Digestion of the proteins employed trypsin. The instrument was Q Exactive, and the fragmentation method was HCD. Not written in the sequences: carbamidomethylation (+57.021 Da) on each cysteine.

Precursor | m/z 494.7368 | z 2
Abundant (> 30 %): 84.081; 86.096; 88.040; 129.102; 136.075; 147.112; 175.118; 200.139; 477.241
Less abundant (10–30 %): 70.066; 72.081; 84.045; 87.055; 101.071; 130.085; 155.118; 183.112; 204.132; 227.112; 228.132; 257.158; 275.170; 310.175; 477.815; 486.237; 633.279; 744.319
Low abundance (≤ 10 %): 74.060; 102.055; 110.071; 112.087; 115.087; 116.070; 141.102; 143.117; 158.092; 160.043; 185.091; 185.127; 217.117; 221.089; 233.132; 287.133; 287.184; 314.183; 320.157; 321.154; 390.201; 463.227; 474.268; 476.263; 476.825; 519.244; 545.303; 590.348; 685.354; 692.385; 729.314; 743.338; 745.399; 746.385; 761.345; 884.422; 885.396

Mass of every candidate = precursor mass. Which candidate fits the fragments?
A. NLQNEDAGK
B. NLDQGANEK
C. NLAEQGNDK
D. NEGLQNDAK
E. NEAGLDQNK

A: NLQNEDAGK. Matched b and y ions per candidate: 8 for A, 4 for B, 3 for C, 1 for D and 1 for E.

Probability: 99%
Explained peaks: 84.045 [imm(E-H2O)], 84.081 [imm(K-NH3)], 86.096 [imm(L/I)], 87.055 [a(1)+], 88.040 [imm(D)], 101.071 [imm(Q)], 102.055 [imm(E)], 129.102 [y(1)-H2O+], 130.085 [y(1)-NH3+], 147.112 [y(1)+], 200.139 [a(2)+], 204.132 [y(2)+], 228.132 [b(2)+], 257.158 [y(3)-H2O+], 275.170 [y(3)+], 390.201 [y(4)+], 519.244 [y(5)+], 633.279 [y(6)+], 743.338 [y(7)-H2O+], 744.319 [y(7)-NH3+], 761.345 [y(7)+]